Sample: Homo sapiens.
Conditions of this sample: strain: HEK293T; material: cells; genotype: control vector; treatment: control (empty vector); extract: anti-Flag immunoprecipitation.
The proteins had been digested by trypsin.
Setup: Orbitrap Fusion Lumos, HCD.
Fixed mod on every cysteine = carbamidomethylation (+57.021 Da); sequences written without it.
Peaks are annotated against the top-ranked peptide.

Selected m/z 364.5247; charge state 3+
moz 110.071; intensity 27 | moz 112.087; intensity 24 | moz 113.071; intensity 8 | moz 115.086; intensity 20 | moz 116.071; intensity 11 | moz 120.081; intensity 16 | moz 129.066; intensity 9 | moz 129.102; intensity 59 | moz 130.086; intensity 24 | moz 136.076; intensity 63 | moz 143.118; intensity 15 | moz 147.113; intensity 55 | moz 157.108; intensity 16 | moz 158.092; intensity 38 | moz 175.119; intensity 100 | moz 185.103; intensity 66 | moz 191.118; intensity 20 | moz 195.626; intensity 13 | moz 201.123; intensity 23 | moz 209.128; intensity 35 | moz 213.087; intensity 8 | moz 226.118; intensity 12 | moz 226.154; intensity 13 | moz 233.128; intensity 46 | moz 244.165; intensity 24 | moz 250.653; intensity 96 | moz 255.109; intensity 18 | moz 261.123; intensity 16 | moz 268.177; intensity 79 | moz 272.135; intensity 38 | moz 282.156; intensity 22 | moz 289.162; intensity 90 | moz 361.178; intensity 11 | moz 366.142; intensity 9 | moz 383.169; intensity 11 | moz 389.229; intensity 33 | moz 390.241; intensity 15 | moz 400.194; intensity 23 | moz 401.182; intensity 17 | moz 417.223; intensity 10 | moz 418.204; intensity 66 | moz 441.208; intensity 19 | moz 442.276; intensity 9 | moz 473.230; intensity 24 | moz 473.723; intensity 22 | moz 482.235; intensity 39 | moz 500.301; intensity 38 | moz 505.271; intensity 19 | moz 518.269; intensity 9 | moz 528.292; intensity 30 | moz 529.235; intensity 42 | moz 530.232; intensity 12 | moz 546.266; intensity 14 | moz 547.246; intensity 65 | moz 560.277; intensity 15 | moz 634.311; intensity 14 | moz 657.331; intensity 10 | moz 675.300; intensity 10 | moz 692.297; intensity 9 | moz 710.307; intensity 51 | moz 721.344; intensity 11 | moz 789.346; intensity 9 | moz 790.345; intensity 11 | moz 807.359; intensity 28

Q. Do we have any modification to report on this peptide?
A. Nope.

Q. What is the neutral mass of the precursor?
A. The calculation (m/z − 1.00728) × 3 returns 1090.552 Da.

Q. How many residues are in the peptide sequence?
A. 8 amino acid residues.

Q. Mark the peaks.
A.
y1	175.12
y2	289.16
y3	418.20
y4	547.25
y5	710.31
y6	807.36
y7++	482.24
y1-H2O	157.11
y1-NH3	158.09
y2-NH3	272.14
y3-H2O	400.19
y3-NH3	401.18
y4-H2O	529.24
y5-H2O	692.30
y6-H2O	789.35
y6-NH3	790.35
y7-H2O++	473.23
y7-NH3++	473.72
b2-NH3	268.18
b4-NH3	528.29
b5-NH3	657.33
int. PY-CO	233.13
int. PY	261.12
int. RPY	417.22
int. RPYE	546.27
imm. R-NH3	112.09
imm. Y	136.08

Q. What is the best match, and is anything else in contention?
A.
1. KRPYEENR [99%]

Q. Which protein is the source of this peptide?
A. Heterogeneous nuclear ribonucleoprotein U-like protein 1 (HNRNPUL1, Q9BUJ2), residues 172 to 179.